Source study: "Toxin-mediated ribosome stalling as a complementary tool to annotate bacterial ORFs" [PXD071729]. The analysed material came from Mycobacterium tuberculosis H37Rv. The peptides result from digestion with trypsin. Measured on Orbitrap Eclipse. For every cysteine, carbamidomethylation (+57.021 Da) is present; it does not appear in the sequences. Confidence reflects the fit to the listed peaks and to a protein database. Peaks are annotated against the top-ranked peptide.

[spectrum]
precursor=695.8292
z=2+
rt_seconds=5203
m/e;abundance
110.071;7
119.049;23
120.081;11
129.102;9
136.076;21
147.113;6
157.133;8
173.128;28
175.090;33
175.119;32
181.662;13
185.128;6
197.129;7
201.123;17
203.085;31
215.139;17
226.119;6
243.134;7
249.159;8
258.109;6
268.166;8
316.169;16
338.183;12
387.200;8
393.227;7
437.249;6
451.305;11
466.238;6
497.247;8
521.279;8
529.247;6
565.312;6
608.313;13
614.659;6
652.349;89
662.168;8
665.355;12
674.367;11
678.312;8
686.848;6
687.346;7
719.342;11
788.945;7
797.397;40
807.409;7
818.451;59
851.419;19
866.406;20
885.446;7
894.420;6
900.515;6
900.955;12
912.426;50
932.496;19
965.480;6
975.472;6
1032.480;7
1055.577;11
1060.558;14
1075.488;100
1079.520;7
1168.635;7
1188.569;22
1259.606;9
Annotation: y1 at 175.119; y3 at 437.249; y4 at 565.312; y6 at 797.397; y7 at 912.426; y8 at 1075.488; y9 at 1188.569; y10 at 1259.606; b2 at 203.085; b3 at 316.169; y7-H2O at 894.420; y8-H2O^2 at 529.247; a2 at 175.090; imm Y at 136.076
Possible sequences:
* MAIYDTMQYVR (confidence 0.99)
Mods: none | Precursor mass error: +1.3 ppm | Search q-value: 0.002 | From protein: ATP-dependent Clp protease proteolytic subunit 2 (clpP2, P9WPC3) | Measured neutral mass: 1389.644 Da | Order taken from the database: T6-M7, Y9-V10